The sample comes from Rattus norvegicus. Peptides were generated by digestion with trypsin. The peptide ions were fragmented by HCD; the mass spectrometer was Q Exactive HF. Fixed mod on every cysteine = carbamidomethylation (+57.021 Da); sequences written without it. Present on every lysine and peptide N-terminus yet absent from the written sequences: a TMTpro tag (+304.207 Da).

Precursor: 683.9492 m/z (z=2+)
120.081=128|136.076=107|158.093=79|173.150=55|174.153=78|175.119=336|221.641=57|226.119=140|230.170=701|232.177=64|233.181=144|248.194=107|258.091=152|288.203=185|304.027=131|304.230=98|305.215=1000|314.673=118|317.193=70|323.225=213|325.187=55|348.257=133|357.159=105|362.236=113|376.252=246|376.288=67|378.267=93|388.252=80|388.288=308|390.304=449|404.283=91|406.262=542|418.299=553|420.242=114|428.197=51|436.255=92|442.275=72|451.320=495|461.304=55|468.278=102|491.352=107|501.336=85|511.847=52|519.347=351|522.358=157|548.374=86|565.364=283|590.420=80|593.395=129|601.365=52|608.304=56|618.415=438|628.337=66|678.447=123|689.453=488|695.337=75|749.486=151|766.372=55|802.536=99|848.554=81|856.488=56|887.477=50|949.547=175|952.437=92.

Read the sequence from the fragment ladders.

The neutral mass is 1365.884 Da for the 2+ precursor at m/z 683.9492.

Reading from the C-terminal end, the y series starts at water plus a proton (19.018):
y1 451.320: +432.302 = K(+304.21)
y2 565.364: +114.044 = N
y3 678.447: +113.083 = L/I
y4 749.486: +71.039 = A
y5 848.554: +99.068 = V
Last y -> MH+ (whole peptide): 518.34 = a gap that fits L/I + T, after taking off the terminal +304.21 (order open)

The b ladder begins at 1.007 (a proton) and is read from the N-terminus:
b1 406.262: +405.255 = T with the terminal +304.21
b2 519.347: +113.085 = L/I
b3 618.415: +99.068 = V
b4 689.453: +71.038 = A
b5 802.536: +113.083 = L/I
Spacing between the final b ion and MH+ minus water: 546.34 = a gap that fits K(+304.21) + N (order open)

For the matched peptide, TIVAINK, the calculated mass is 1365.884 Da. The masses do not tell L from I, so that choice is not read from the ladders.

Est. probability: 99%
Annotation: 305.215 -> whole tag; 378.267 -> a1; 406.262 -> b1; 451.320 -> y1; 491.352 -> a2; 501.336 -> b2-H2O; 519.347 -> b2; 565.364 -> y2; 590.420 -> a3; 618.415 -> b3; 678.447 -> y3; 689.453 -> b4; 749.486 -> y4; 802.536 -> b5; 848.554 -> y5